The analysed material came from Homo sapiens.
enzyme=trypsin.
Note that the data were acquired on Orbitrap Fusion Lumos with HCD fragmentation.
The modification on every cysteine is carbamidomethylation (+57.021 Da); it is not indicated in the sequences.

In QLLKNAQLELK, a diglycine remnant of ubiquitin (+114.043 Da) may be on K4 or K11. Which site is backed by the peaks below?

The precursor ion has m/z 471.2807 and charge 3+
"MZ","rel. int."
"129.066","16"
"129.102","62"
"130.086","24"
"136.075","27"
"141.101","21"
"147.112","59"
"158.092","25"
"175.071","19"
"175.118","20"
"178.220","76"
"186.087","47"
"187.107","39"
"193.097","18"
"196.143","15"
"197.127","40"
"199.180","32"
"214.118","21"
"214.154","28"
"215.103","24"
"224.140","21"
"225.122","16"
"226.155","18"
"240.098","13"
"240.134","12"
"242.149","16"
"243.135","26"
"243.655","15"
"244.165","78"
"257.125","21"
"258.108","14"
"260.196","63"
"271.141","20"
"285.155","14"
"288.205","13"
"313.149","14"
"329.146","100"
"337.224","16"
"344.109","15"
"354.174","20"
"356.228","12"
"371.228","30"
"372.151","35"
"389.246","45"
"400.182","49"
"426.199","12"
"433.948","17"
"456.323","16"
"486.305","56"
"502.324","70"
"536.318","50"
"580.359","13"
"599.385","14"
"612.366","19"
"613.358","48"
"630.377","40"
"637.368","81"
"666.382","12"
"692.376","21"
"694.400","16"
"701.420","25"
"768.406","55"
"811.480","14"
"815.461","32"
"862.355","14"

y1 at 147.112, y2 at 260.196 and y4 at 502.324 will fit K4 but will not fit K11. The site is K4: QLLK[+114.0429]NAQLELK.

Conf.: confident, 99%
Peaks accounted for:
147.112,y1 +K
260.196,y2 +L
389.246,y3 +E
502.324,y4 +L
630.377,y5 +Q
701.420,y6 +A
815.461,y7 +N
242.149,b2 +QL
129.102,y1-H2O
130.086,y1-NH3
371.228,y3-H2O
612.366,y5-H2O
613.358,y5-NH3
224.140,b2-H2O
225.122,b2-NH3
337.224,b3-H2O
694.400,b5-NH3
214.154,a2